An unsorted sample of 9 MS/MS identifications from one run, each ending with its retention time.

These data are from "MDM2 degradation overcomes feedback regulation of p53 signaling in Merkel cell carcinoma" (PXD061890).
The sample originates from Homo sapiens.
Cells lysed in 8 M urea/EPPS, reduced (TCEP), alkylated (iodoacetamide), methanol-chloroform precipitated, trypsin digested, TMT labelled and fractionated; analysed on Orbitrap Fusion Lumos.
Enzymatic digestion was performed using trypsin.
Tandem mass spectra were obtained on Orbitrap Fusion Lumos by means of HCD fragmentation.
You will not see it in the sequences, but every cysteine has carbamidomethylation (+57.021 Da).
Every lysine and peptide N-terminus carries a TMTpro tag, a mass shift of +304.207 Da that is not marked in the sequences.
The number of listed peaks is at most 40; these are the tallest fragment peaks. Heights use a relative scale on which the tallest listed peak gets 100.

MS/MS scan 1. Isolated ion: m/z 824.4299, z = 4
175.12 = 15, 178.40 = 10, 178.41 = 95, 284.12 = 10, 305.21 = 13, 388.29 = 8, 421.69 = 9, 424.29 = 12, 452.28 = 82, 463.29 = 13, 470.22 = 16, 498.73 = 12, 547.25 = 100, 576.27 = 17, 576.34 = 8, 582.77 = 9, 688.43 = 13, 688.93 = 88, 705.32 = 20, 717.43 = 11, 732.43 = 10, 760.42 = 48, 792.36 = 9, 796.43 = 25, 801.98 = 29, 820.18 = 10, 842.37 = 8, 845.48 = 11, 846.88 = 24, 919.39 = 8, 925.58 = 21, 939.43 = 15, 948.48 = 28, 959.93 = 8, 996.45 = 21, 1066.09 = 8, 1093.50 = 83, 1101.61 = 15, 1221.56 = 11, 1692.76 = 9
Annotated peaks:
  175.12 y1
  576.27 y5
  705.32 y6
  842.37 y7
  421.69 y7++
  939.43 y8
  470.22 y8++
  996.45 y9
  498.73 y9++
  1093.50 y10
  547.25 y10++
  582.77 y11++
  1221.56 y12
  1692.76 y17
  846.88 y17++
  959.93 y19++
  948.48 y25+++
  452.28 b1
  717.43 b4
  845.48 b5
  688.93 b7++
  801.98 b9++
  1066.09 b15++
  1101.61 b16++
  424.29 a1
  820.18 precursor-NH3++++
  284.12 internal EPG
  925.58 internal PPAQVK
  305.21 intact tag
Top hit: FPPAQVKPEPGESTGAPGPHEASQDR
Match confidence: high
Eluted at 21.9 min

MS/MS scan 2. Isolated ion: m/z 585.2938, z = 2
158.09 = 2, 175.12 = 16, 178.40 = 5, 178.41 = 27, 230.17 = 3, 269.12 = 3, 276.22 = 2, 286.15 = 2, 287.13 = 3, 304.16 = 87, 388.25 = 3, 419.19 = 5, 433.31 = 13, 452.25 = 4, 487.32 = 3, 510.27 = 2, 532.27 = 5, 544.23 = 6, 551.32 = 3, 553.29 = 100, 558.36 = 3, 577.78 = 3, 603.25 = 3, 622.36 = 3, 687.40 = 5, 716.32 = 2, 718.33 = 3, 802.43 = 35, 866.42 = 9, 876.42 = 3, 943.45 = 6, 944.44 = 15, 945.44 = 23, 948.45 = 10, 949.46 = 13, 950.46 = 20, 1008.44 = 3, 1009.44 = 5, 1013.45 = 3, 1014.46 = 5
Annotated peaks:
  175.12 y1
  304.16 y2
  419.19 y3
  718.33 y6
  452.25 b1
  551.32 b2
  622.36 b3
  866.42 b5
  158.09 y1-NH3
  286.15 y2-H2O
  287.13 y2-NH3
  487.32 b2-CH4SO
  558.36 b3-CH4SO
  687.40 b4-CH4SO
  802.43 b5-CH4SO
  553.29 precursor-CH4SO++
Top hit: M[Oxidation]VAEDER
Match confidence: high
Eluted at 6.0 min

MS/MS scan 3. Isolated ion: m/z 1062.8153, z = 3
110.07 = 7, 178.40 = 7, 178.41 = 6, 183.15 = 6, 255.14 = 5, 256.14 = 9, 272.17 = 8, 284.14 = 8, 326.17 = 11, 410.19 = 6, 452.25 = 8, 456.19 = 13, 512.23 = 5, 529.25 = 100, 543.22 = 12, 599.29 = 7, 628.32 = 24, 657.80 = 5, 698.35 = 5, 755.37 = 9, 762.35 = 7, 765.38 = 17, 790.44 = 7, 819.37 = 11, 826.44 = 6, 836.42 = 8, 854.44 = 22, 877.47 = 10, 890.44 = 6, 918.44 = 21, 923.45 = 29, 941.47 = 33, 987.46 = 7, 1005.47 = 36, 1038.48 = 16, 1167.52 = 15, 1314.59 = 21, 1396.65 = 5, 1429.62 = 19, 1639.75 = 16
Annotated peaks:
  272.17 y2
  529.25 y4
  628.32 y5
  765.38 y6
  836.42 y7
  923.45 y8
  1038.48 y9
  1167.52 y10
  1314.59 y11
  657.80 y11++
  1429.62 y12
  1639.75 y14
  452.25 b1
  599.29 b2
  762.35 b3
  819.37 b4
  918.44 b5
  1005.47 b6
  255.14 y2-NH3
  512.23 y4-NH3
  698.35 b3-CH4SO
  755.37 b4-CH4SO
  854.44 b5-CH4SO
  941.47 b6-CH4SO
  987.46 b6-H2O
  1396.65 b10-CH4SO
  890.44 a5
  256.14 internal PW-CO
  284.14 internal PW
  326.17 internal PID
  456.19 internal PWGD
  543.22 internal PWGDS
  110.07 Imm-H
Top hit: M[Oxidation]M[Oxidation]YGVSPWGDSPIDFEDSAHVPCPR
Match confidence: high
Eluted at 57.1 min

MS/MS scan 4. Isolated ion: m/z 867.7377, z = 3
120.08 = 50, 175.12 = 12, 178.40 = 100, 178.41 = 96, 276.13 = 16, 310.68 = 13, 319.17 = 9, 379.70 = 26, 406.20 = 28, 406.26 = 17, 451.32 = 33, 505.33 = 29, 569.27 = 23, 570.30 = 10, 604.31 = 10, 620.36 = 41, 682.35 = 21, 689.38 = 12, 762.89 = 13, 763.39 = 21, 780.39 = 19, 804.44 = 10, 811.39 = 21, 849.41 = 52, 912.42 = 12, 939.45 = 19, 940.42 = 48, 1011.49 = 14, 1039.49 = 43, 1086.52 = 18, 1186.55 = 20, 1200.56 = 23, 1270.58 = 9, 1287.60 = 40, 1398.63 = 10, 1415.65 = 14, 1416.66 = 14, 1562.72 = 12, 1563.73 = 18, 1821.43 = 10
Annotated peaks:
  175.12 y1
  319.17 y3
  406.20 y4
  569.27 y5
  682.35 y6
  811.39 y7
  939.45 y8
  1086.52 y9
  1200.56 y10
  1287.60 y11
  1415.65 y12
  1562.72 y13
  406.26 b1
  505.33 b2
  620.36 b3
  780.39 b4
  940.42 b5
  1039.49 b6
  1186.55 b7
  276.13 y5-H2O++
  1270.58 y11-NH3
  1398.63 y12-NH3
  912.42 a5
  1011.49 a6
  120.08 Imm-F
  1416.66 y12 13C
  1563.73 y13 13C
Top hit: TVDCCVFQSNFQELYSGSR
Match confidence: high
Eluted at 55.3 min

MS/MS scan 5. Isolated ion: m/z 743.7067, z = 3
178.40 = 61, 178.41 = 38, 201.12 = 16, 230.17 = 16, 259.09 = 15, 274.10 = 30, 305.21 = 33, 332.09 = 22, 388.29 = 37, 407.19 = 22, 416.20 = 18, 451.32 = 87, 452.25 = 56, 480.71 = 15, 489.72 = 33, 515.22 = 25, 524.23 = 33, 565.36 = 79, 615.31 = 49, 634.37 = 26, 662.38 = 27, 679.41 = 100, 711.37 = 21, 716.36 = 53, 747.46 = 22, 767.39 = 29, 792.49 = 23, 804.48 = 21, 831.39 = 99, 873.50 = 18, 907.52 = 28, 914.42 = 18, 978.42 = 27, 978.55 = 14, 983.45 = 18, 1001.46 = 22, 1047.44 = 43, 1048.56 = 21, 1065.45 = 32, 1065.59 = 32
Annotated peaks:
  451.32 y1
  565.36 y2
  679.41 y3
  792.49 y4
  907.52 y5
  978.55 y6
  1065.59 y7
  452.25 b1
  615.31 b2
  716.36 b3
  831.39 b4
  978.42 b5
  1065.45 b6
  662.38 y3-NH3
  1048.56 y7-NH3
  767.39 b4-CH4SO
  914.42 b5-CH4SO
  1001.46 b6-CH4SO
  1047.44 b6-H2O
  274.10 internal SAD
  305.21 intact tag
Top hit: M[Oxidation]YTDM[Oxidation]SVSADLNNK
Match confidence: high
Eluted at 19.6 min

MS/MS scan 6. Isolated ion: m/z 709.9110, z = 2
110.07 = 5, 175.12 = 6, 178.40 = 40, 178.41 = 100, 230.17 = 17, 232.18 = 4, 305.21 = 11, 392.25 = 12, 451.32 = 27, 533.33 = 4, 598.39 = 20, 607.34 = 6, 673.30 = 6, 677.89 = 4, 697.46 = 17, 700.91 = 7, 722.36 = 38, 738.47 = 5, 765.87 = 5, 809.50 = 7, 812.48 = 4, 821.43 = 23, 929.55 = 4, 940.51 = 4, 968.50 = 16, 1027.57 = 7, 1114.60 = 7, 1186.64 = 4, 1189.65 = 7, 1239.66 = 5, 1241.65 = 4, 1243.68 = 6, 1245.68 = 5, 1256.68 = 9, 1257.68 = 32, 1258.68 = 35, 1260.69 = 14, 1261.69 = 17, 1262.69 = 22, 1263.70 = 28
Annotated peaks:
  451.32 y1
  598.39 y2
  697.46 y3
  812.48 y4
  1027.57 y6
  392.25 b1
  607.34 b3
  722.36 b4
  821.43 b5
  968.50 b6
  940.51 a6
  700.91 precursor-H2O++
  305.21 intact tag
Top hit: STNDVFK
Match confidence: high
Eluted at 17.6 min

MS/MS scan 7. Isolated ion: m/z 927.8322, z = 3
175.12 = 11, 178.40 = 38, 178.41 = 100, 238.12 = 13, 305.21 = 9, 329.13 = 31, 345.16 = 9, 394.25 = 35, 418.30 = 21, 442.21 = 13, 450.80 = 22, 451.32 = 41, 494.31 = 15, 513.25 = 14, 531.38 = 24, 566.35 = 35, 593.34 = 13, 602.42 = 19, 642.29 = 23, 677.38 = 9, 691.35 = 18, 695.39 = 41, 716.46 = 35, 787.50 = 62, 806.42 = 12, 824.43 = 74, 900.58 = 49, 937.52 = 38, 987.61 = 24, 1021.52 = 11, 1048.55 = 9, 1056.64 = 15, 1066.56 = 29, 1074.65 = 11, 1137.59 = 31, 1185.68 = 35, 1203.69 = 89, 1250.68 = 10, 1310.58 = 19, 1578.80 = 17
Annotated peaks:
  451.32 y1
  566.35 y2
  695.39 y3
  824.43 y4
  937.52 y5
  1066.56 y6
  1137.59 y7
  1250.68 y8
  1578.80 y11
  418.30 b1
  531.38 b2
  602.42 b3
  716.46 b4
  787.50 b5
  900.58 b6
  987.61 b7
  1074.65 b8
  1203.69 b9
  677.38 y3-H2O
  806.42 y4-H2O
  1048.55 y6-H2O
  1056.64 b8-H2O
  1185.68 b9-H2O
  329.13 internal PAC
  345.16 internal ACL
  442.21 internal PACL
  513.25 internal PACLA
  642.29 internal PACLAE
  305.21 intact tag
Top hit: IIANALSSEPACLAEIEEDK
Match confidence: high
Eluted at 80.3 min

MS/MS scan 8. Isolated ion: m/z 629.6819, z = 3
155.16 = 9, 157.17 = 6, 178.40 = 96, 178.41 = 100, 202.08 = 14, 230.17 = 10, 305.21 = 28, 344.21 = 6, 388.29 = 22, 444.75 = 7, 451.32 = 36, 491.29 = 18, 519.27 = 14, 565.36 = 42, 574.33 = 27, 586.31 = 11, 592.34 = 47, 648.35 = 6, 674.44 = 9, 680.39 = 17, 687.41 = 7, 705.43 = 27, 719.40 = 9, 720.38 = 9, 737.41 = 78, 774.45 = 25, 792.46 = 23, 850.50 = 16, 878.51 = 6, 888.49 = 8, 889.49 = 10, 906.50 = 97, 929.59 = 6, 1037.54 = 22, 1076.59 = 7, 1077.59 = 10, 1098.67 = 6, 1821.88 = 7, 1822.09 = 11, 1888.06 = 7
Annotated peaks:
  451.32 y1
  565.36 y2
  680.39 y3
  737.41 y4
  850.50 y5
  648.35 y9++
  491.29 b1
  592.34 b2
  705.43 b3
  792.46 b4
  906.50 b5
  1037.54 b6
  719.40 y4-H2O
  720.38 y4-NH3
  574.33 b2-H2O
  687.41 b3-H2O
  774.45 b4-H2O
  888.49 b5-H2O
  878.51 a5
  202.08 internal SN
  305.21 intact tag
Top hit: WTLSNMLGDNK
Match confidence: high
Eluted at 63.8 min

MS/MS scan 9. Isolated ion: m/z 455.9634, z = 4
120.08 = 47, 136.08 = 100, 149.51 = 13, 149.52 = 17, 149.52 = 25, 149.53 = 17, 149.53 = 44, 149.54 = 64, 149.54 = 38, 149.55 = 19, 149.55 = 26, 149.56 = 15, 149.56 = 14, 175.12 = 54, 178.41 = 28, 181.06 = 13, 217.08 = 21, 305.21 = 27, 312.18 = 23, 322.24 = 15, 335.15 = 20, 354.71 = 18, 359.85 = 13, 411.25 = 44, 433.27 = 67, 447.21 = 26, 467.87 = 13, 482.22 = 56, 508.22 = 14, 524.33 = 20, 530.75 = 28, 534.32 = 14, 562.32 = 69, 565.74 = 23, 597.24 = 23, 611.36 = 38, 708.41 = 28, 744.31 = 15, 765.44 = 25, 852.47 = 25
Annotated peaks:
  175.12 y1
  335.15 y2
  482.22 y3
  597.24 y4
  744.31 y5
  508.22 y7++
  565.74 y8++
  467.87 y10+++
  359.85 b6+++
  447.21 b8+++
  530.75 b6-NH3++
  120.08 Imm-F
  305.21 intact tag
Top hit: DRDDRDFDFCR
Match confidence: high
Eluted at 9.5 min